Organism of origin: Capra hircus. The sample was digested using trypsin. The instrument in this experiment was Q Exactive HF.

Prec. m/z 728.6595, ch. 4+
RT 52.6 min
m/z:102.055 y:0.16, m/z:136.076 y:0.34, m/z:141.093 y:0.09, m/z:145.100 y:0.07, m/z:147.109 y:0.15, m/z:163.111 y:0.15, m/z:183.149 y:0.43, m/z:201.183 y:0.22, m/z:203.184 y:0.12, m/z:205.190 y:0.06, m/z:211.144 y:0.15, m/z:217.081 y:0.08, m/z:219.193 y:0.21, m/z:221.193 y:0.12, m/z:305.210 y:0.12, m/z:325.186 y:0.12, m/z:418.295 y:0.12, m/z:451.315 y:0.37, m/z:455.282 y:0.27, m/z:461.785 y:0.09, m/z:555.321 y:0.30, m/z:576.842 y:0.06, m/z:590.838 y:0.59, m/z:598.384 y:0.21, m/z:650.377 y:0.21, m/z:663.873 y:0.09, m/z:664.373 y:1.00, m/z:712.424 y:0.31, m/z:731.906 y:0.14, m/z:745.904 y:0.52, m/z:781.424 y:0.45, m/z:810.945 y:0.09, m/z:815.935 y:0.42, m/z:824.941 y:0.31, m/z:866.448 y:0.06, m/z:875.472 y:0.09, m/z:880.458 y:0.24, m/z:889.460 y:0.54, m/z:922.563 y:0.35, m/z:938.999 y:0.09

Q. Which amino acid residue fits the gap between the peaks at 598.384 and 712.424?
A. The gap is 114.040, which matches asparagine (N), residue mass 114.043.

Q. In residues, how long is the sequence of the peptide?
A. The peptide has 17 residues.

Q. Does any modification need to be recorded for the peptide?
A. Yes. Present: an iTRAQ 8-plex tag on the N-terminus, an iTRAQ 8-plex tag on K1, carbamidomethylation on D2 and an iTRAQ 8-plex tag on K17.

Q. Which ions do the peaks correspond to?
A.
ion	m/z
y_1 +K[+304.2054]	451.315
y_2 +F	598.384
y_3 +N	712.424
y_5 +PI	922.563
y_5 2+	461.785
b_2 2+ +[+304.2054]-K[+304.2054]D[+57.0215]	455.282
b_4 2+ +AE	555.321
b_5 2+ +A	590.838
b_6 2+ +F	664.373
b_7 2+ +Y	745.904
b_8 2+ +A	781.424
b_9 2+ +S	824.941
b_10 2+ +E	889.460
b_11 2+ +V	938.999
b_9-H2O 2+	815.935
b_10-H2O 2+	880.458
LP-CO internal	183.149
LP internal	211.144
SE internal	217.081
PIN internal	325.186
immonium E	102.055
immonium Y	136.076
whole tag	305.210

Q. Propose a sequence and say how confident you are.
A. [+304.2054]-K[+304.2054]D[+57.0215]AEAFYASEVLPINFK[+304.2054] (prob. 85%)

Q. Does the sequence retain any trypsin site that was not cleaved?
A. Yes: after K1 (1 in all).

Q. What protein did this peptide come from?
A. Serpin domain-containing protein (A0A8C2R6N4), residues 220 to 236 (not unique: other genes encoding it, 3).

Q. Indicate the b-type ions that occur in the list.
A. b2, b4, b5, b6, b7, b8, b9, b10 and b11.